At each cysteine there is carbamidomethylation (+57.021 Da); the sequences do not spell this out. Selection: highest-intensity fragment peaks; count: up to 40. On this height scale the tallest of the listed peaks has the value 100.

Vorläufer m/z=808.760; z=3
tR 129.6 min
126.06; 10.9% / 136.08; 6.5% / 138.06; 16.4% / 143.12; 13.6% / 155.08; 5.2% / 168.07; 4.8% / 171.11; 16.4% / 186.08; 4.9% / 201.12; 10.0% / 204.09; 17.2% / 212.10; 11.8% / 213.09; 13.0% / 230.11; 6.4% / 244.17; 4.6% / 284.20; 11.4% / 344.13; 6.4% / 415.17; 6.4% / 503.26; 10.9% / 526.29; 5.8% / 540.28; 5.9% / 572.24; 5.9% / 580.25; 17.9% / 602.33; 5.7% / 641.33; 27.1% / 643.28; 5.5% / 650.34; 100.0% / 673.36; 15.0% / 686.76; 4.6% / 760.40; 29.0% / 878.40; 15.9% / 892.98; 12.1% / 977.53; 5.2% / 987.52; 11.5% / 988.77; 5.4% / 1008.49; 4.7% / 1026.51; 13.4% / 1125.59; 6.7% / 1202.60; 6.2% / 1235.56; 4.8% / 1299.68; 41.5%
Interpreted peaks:
503.26,y5
602.33,y6 +V
673.36,y7 +A
760.40,y8 +S
987.52,y11 +GGL
1202.60,y14 +GGT
1299.68,y15 +P
650.34,y15++
171.11,b2 +AV
284.20,b3 +L
1026.51,b13
1125.59,b14 +V
641.33,y15-H2O++
1008.49,b13-H2O
143.12,a2
155.08,int(GP)
201.12,int(LS)
212.10,int(PGG)
230.11,int(SAA)
Possible peptides:
1. AVLSGPSAGSAAGVPGGTGGLSAVSSGPR	90%
Formula: C101H170N32O37
Share of listed intensity explained: 66%
Bonds covered: 10 of 28
Protein's organism: Homo sapiens
Residues whose order the peaks leave open: A1-V2, S4-G13, G16-T18, G19-L21, S25-R29

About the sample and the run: The sample comes from Homo sapiens. Sample details: method: Q Exactive, LC-MS/MS. Precursors were fragmented using HCD.